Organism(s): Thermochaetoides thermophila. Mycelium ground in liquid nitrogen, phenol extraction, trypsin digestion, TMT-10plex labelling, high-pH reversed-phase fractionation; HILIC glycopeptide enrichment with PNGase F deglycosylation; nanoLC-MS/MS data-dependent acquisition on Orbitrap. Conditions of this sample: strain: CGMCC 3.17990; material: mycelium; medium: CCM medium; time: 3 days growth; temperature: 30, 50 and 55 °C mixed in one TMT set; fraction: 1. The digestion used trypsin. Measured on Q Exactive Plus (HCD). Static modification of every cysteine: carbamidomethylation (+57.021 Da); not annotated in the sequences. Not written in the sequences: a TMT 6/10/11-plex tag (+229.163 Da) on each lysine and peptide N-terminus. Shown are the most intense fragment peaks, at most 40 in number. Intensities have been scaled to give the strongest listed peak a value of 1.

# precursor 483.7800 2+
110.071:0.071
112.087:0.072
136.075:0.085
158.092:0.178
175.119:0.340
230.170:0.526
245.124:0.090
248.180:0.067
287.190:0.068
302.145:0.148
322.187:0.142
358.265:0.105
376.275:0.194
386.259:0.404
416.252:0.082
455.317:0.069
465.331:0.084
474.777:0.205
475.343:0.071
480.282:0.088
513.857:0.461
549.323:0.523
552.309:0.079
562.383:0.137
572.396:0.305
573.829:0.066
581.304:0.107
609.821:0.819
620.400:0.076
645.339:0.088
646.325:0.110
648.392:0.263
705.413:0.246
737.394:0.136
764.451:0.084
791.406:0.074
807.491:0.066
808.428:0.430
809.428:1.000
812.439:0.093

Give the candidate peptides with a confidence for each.
GVYVGSR (prob. 0.99)

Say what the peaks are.
112.09: Imm-R-NH3; 136.08: Imm-Y; 158.09: y1-NH3; 175.12: y1; 230.17: tag ion; 245.12: y2-NH3; 287.19: b1; 302.15: y3-NH3; 358.27: a2; 386.26: b2; 474.78: precursor-H2O++; 549.32: b3; 581.30: y5; 620.40: a4; 648.39: b4; 705.41: b5

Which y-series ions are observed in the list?
y1 and y5.

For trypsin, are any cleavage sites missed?
None.

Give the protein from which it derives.
Alcohol dehydrogenase-like protein (CTHT_0049370, G0SB93, Chaetomium thermophilum), residues 290 to 296.